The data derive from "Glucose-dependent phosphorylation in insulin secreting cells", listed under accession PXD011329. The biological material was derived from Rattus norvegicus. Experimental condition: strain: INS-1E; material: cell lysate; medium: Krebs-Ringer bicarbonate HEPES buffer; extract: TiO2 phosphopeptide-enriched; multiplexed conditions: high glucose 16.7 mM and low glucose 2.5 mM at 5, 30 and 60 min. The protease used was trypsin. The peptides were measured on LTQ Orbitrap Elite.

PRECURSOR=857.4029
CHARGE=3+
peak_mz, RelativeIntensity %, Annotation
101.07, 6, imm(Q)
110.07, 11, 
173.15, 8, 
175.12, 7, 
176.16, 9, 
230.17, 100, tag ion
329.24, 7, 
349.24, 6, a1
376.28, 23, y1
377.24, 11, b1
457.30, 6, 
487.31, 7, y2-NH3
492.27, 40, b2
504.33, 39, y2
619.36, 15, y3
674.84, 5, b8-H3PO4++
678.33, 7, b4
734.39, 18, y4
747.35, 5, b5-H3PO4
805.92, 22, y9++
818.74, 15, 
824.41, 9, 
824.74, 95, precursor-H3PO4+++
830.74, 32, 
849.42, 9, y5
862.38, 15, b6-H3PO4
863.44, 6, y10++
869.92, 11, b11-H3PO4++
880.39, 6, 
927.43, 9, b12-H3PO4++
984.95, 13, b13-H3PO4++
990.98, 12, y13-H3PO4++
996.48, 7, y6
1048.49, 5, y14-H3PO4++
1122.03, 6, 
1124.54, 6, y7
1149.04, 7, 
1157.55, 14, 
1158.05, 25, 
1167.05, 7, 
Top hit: [TMT6plex]-FDGES[Phospho]DK[TMT6plex]EQFDDDQK[TMT6plex]
Certainty: confident, 99%
Modified residues: a TMT 6/10/11-plex tag on the N-terminus, phosphorylation on S5, a TMT 6/10/11-plex tag on K7 and a TMT 6/10/11-plex tag on K15; Precursor mass error: +1.5 ppm; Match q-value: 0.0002; Observed mass: 2569.187 Da; Order not fixed by the main ion series: G3-E4, K7-E8